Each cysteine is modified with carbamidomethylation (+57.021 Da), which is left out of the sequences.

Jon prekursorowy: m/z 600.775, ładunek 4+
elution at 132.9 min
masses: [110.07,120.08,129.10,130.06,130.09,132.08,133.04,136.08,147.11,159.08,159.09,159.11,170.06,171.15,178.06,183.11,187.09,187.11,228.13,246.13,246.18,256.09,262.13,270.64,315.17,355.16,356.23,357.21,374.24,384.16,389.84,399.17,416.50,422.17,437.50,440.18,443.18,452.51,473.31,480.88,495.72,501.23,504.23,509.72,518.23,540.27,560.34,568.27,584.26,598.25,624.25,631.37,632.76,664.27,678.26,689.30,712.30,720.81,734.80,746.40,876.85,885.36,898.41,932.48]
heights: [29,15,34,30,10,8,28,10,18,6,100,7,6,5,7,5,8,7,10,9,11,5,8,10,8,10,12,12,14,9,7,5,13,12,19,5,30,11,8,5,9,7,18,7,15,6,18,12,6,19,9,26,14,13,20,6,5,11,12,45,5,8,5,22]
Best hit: KACAHWSGHCCLWDASVQVK, very high
Calculated mass: 2399.0722 Da | Organism: Homo sapiens | Neutral mass: 2399.071 Da | Residues the ladder does not order: K1-H5, W6-G8
Fragment matches: imm. H = 110.07; y1-H2O = 129.10; y1-NH3 = 130.09; imm. C(cam) = 133.04; y1 = 147.11; internal AS = 159.08; imm. W = 159.09; b2-NH3 = 183.11; internal SV = 187.11; internal VQ = 228.13; y2 = 246.18; internal SVQ = 315.17; y3-H2O = 356.23; y3-NH3 = 357.21; y3 = 374.24; b10(3+) = 399.17; b11(3+) = 452.51; y4 = 473.31; b9-NH3(2+) = 509.72; b9(2+) = 518.23; a5 = 540.27; y5 = 560.34; b5 = 568.27; b10(2+) = 598.25; y6 = 631.37; b11(2+) = 678.26; b12(2+) = 734.80; y7 = 746.40; b14-NH3(2+) = 876.85; b14(2+) = 885.36; b8 = 898.41; y8 = 932.48

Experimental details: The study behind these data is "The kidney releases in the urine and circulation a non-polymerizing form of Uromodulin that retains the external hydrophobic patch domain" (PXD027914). In terms of species, the sample is from Homo sapiens. The sample: material: urine; method: Orbitrap Exploris 480, FAIMS 3 compensation voltages, 180 min gradient. The proteins had been digested by trypsin. Note that fragmentation was by HCD.